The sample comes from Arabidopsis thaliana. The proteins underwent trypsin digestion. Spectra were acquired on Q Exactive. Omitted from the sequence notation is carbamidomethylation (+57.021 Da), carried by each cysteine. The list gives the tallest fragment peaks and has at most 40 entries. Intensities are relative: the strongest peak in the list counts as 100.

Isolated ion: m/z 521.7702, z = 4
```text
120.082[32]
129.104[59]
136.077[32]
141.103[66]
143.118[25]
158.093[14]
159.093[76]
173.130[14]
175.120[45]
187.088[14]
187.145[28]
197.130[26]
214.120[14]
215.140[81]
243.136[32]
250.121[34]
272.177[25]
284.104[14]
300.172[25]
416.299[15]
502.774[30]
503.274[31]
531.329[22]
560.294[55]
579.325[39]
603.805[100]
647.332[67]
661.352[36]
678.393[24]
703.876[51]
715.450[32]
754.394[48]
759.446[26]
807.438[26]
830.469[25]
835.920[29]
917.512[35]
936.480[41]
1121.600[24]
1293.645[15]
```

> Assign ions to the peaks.
y1 +R at 175.120, y4 +FKE at 579.325, y5 +V at 678.393, y6 +E at 807.438, y7 +E at 936.480, y9 +GK at 1121.600, y11 +GD at 1293.645, y11^2 at 647.332, y12^2 +L at 703.876, y13^2 +T at 754.394, y14^2 +Y at 835.920, b2 +IW at 300.172, y1-NH3 at 158.093, a2 at 272.177, internal TL-CO at 187.145, internal TL-H2O at 197.130, internal TL at 215.140, immonium F at 120.082, immonium Y at 136.077, immonium W at 159.093

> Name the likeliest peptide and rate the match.
  IWNYTLGDGKEEVFKER (high)

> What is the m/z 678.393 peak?
Peak m/z 678.393 -> y5: the last 5 residues (VFKER), charge 1+.

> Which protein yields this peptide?
(thale cress) hypothetical protein (AT9943_LOCUS12109, A0A7G2EQP0), residues 57 to 73; it is shared, with other genes numbering 3.